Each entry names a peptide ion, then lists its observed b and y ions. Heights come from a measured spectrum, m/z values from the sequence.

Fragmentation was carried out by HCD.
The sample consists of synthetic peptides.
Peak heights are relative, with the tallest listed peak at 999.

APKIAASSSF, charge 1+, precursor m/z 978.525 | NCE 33
169.097(292) = b2; 297.192(670) = b3; 410.276(999) = b4; 481.313(975) = b5; 552.350(836) = b6;
639.382(428) = b7; 726.414(229) = b8; 810.436(179) = y8; 813.446(198) = b9; 907.488(140) = y9

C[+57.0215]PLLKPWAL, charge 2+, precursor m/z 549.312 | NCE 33
132.102(540) = y1; 203.139(354) = y2; 258.091(199) = b2; 371.175(999) = b3; 448.247(95) = b7^2;
469.297(255) = y8^2; 483.765(246) = b8^2; 484.259(452) = b4; 486.271(999) = y4; 612.354(115) = b5;
614.366(477) = y5; 727.450(444) = y6; 840.534(343) = y7; 937.587(149) = y8; 966.523(90) = b8

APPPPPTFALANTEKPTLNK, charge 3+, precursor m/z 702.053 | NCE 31
147.113(522) = y1; 169.097(733) = b2; 261.156(252) = y2; 266.150(204) = b3; 363.203(106) = b4;
522.788(78) = y9^2; 558.306(119) = y10^2; 572.340(559) = y5; 658.356(129) = b7; 700.435(142) = y6;
805.424(114) = b8; 822.951(235) = y15^2; 829.478(147) = y7; 871.478(999) = y16^2; 876.461(200) = b9;
920.004(612) = y17^2; 968.531(400) = y18^2; 1044.568(130) = y9; 1115.605(120) = y10

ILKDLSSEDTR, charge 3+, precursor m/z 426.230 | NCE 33
175.119(94) = y1; 227.175(46) = b2; 235.652(4) = b4^2; 276.167(999) = y2; 304.138(8) = y5^2;
355.270(4) = b3; 391.194(222) = y3; 470.297(80) = b4; 520.236(158) = y4; 525.757(112) = y9^2;
582.299(29) = y10^2; 583.381(21) = b5; 607.268(292) = y5; 670.413(14) = b6; 694.300(185) = y6;
807.384(123) = y7; 922.411(290) = y8; 1050.506(9) = y9

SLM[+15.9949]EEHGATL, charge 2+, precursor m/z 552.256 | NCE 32
132.102(347) = y1; 201.123(519) = b2; 233.150(624) = y2; 348.159(78) = b3; 372.155(20) = b6^2;
400.666(51) = b7^2; 436.184(56) = b8^2; 452.197(60) = y8^2; 486.708(41) = b9^2; 498.267(311) = y5;
508.740(38) = y9^2; 627.310(120) = y6; 743.303(74) = b6; 756.352(312) = y7; 800.324(160) = b7;
871.361(350) = b8; 903.388(999) = y8; 972.409(153) = b9

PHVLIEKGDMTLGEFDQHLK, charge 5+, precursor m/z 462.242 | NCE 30
147.113(381) = y1; 235.119(974) = b2; 260.197(254) = y2; 263.161(85) = y4^2; 334.187(342) = b3;
362.857(90) = y9^3; 394.208(631) = y6^2; 397.256(162) = y3; 447.271(399) = b4; 487.241(999) = y8^2;
495.274(712) = b9^2; 525.314(235) = y4; 543.783(252) = y9^2; 560.355(225) = b5; 560.795(242) = b10^2;
611.318(207) = b11^2; 640.341(518) = y5; 689.398(186) = b6; 787.410(652) = y6; 973.474(233) = y8

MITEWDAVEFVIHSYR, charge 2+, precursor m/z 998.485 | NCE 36
175.119(354) = y1; 245.132(503) = b2; 346.180(380) = b3; 425.214(348) = y3; 562.273(667) = y4;
675.357(445) = y5; 774.426(455) = y6; 921.494(540) = y7; 1050.537(999) = y8; 1149.605(512) = y9;
1220.642(680) = y10; 1335.669(681) = y11; 1521.749(175) = y12